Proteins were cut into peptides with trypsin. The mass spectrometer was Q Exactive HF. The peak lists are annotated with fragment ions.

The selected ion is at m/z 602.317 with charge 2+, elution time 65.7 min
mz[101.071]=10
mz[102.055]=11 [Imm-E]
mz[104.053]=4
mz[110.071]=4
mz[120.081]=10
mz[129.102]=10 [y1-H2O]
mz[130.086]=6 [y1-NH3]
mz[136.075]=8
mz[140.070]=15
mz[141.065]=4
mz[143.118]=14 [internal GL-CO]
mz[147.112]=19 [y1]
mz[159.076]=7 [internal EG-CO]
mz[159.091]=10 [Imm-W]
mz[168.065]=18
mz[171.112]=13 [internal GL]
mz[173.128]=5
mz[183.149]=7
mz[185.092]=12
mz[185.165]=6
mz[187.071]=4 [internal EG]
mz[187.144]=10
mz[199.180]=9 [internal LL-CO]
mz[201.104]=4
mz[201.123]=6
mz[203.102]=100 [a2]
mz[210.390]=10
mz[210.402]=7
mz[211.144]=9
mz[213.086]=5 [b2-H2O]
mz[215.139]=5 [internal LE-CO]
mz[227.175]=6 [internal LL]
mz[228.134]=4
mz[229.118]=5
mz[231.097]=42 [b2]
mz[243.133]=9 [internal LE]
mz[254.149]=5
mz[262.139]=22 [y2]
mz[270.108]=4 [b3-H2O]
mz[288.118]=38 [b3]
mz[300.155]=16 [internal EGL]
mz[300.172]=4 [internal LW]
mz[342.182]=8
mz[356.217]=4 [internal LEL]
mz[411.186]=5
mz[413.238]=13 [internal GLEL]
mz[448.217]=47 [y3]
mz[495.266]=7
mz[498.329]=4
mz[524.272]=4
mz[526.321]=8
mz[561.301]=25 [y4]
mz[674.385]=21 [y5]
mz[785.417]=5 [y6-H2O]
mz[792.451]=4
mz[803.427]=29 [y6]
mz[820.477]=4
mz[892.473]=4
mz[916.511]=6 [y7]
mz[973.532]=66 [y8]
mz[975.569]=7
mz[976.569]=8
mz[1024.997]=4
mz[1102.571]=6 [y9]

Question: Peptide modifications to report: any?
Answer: The answer is no.

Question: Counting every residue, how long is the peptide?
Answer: It contains 10 residues.

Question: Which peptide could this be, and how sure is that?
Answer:
1. TEGLELLWDK - 0.99

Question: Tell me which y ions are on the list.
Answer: y1, y2, y3, y4, y5, y6, y7, y8 and y9.

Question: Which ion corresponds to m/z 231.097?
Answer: Ion b2 is the peak at m/z 231.097: the first 2 residues (TE), charge 1+.